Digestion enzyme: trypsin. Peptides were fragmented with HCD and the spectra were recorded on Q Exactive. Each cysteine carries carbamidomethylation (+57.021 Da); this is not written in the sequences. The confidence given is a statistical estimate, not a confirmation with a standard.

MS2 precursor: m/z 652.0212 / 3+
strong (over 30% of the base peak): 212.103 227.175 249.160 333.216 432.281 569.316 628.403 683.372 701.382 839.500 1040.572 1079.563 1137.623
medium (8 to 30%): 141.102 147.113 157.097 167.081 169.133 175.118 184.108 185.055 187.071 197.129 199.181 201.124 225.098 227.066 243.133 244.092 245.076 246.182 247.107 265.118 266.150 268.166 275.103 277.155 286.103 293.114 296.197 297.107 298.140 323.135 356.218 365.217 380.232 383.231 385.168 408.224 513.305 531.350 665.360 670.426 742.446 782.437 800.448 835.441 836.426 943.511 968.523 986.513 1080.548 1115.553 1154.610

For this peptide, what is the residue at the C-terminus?
Residue: lysine (K).

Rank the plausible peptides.
KLGVDSTVADEPNPVVSVK [0.99]

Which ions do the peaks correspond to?
141.10 b3-H2O 2+
147.11 y1
246.18 y2
296.20 int PVV
333.22 y3
383.23 int PVVS
408.22 int PNPV
432.28 y4
513.31 b5
531.35 y5
628.40 y6
683.37 b7-H2O
701.38 b7
742.45 y7
782.44 b8-H2O
800.45 b8
839.50 y8
986.51 b10
1115.55 b11
1154.61 y11

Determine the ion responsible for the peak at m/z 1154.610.
Assignment for m/z 1154.610: y11, i.e. the last 11 residues (ADEPNPVVSVK), charge 1+.